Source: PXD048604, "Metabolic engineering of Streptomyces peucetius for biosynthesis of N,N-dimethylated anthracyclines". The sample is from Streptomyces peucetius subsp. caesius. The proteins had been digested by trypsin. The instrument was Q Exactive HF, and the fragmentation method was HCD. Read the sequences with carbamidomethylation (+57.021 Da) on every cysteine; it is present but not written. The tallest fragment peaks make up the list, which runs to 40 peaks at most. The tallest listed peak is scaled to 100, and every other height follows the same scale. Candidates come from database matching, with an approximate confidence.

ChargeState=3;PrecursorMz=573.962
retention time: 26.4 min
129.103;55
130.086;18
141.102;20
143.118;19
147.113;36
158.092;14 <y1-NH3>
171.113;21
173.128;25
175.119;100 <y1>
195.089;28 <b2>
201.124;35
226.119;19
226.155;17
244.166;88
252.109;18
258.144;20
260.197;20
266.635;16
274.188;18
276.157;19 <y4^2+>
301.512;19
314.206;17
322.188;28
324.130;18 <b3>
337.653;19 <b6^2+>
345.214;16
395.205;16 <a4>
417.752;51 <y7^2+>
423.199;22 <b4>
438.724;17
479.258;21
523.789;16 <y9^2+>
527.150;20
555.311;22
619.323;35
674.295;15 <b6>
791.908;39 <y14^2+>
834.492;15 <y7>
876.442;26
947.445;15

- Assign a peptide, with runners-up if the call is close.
  HGEVHNPDGILYGRR (99%)

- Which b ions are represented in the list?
  b2, b3, b4 and b6.

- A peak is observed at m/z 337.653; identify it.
  The peak at m/z 337.653 is assigned to b6^2+, which represents the first 6 residues (HGEVHN), charge 2+.

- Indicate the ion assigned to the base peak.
  mz=175.119; ion=y1; description=the last residue (R), charge 1+